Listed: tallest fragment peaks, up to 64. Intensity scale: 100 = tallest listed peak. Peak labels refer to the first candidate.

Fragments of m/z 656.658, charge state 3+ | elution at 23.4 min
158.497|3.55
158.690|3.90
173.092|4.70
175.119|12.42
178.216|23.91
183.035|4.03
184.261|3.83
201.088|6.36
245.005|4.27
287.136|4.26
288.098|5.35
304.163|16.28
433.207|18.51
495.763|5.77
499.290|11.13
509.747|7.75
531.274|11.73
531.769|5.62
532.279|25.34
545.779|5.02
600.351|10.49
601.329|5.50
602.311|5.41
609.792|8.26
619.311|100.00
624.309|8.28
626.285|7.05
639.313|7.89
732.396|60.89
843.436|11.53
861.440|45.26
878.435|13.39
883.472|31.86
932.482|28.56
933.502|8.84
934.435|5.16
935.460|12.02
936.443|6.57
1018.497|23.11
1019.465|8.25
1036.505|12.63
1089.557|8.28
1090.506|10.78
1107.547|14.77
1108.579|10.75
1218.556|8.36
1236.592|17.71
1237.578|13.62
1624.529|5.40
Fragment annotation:
175.119: y1+ +R
304.163: y2+ +E
433.207: y3+ +E
532.279: y4+ +V
619.311: y5+ +S
732.396: y6+ +L
861.440: y7+ +E
932.482: y8+ +A
545.779: y10++ +GT
499.290: b5+
600.351: b6+ +T
878.435: b8+ +YD
935.460: b9+ +G
1036.505: b10+ +T
1107.547: b11+ +A
1236.592: b12+ +E
287.136: y2-NH3+
843.436: y7-H2O+
1018.497: b10-H2O+
1019.465: b10-NH3+
509.747: b10-H2O++
1090.506: b11-NH3+
1218.556: b12-H2O+
609.792: b12-H2O++
173.092: TA internal
201.088: AE internal
Peptide matches:
#1 KVAAETYDGTAELSVEER 99%
Modified residues: none
Chemical formula: C83H134N22O33
Share of listed intensity explained: 72%
Backbone bonds with an ion: 12 of 17
From protein: Uncharacterized protein (I4F81_000679, A0ACC3BJY4)
Position in protein: 263-280
Observed mass: 1966.952 Da

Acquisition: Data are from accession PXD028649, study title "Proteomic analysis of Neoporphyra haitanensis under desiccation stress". The sample originates from Pyropia haitanensis. The sample: material: thalli; treatment: desiccation to 5% relative water content. Proteolysis was carried out with trypsin. These are HCD spectra acquired on Orbitrap Fusion Lumos.